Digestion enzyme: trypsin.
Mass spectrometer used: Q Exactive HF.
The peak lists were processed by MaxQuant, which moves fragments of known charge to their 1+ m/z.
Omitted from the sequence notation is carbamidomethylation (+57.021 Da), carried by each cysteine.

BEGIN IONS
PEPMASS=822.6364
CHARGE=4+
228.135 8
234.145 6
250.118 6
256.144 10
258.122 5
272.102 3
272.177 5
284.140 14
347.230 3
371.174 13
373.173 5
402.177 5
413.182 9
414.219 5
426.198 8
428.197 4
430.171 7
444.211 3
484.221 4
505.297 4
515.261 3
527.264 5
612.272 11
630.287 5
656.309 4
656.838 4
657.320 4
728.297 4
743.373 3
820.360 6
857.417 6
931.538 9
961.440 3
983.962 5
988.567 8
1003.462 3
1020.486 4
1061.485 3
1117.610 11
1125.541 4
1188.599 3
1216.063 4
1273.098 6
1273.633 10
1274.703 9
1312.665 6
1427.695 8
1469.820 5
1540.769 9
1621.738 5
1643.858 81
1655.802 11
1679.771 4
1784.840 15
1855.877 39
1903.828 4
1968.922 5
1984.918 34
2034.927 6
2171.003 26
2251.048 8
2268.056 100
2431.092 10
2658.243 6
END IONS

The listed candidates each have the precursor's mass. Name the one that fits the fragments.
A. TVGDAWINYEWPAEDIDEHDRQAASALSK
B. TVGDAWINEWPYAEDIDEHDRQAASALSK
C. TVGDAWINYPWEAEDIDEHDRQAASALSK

Answer: C
Series b and y, matched ions: 22 for A, 20 for B and 24 for C.

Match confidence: 0.99
Peak assignments: 228.135 = internal IN, 234.145 = y2, 256.144 = internal PW-CO, 258.122 = internal AW, 284.140 = internal PW, 347.230 = y3, 373.173 = b4, 413.182 = internal PWE, 426.198 = b5-H2O, 430.171 = internal GDAW, 444.211 = b5, 484.221 = internal PWEA, 505.297 = y5, 612.272 = b6-H2O, 630.287 = b6, 656.838 = y12^2, 743.373 = b7, 857.417 = b8, 931.538 = y9, 983.962 = y18-H2O^2, 1003.462 = b9-NH3, 1020.486 = b9, 1125.541 = y20-H2O^2, 1216.063 = y21^2, 1273.098 = y22^2, 1312.665 = y12, 1427.695 = y13, 1540.769 = y14, 1655.802 = y15, 1784.840 = y16, 1855.877 = y17, 1984.918 = y18, 2171.003 = y19, 2251.048 = y20-NH3, 2268.056 = y20, 2431.092 = y21, 2658.243 = y23